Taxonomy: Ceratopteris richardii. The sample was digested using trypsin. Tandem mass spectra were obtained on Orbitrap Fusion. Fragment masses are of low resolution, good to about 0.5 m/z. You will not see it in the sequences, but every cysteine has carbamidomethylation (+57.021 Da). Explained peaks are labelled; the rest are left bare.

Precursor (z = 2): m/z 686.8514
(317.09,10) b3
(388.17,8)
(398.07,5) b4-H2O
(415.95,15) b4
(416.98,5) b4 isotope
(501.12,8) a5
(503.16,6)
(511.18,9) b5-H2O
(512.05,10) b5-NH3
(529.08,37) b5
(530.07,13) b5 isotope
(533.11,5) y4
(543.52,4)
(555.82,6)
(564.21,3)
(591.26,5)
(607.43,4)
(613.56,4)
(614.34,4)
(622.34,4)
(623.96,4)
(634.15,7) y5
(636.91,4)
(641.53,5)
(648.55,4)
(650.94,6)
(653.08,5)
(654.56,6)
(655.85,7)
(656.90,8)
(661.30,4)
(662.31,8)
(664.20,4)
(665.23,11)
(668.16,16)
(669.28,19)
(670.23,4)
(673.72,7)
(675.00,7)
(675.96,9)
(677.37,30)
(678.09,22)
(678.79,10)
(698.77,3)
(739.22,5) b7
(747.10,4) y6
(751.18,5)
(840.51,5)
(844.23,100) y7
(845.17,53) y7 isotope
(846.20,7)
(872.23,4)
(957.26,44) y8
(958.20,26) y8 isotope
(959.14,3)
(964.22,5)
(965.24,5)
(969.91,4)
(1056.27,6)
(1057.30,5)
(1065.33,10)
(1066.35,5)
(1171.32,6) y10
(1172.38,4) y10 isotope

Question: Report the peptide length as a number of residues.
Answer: It has 12 residues.

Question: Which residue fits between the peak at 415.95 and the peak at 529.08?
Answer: The separation is 113.13, consistent with leucine or isoleucine (L/I) at residue mass 113.08.

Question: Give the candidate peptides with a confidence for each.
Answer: SNDVLPLTEQEK
Match probability: 0.99

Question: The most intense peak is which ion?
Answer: Ion y7 is the peak at m/z 844.23: the last 7 residues (PLTEQEK), charge 1+.

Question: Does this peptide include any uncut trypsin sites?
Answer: No, none.

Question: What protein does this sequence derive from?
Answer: Lipoxygenase (KP509_04G079400, A0A8T2UUG6), residues 316 to 327.

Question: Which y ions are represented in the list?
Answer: y4, y5, y6, y7, y8 and y10.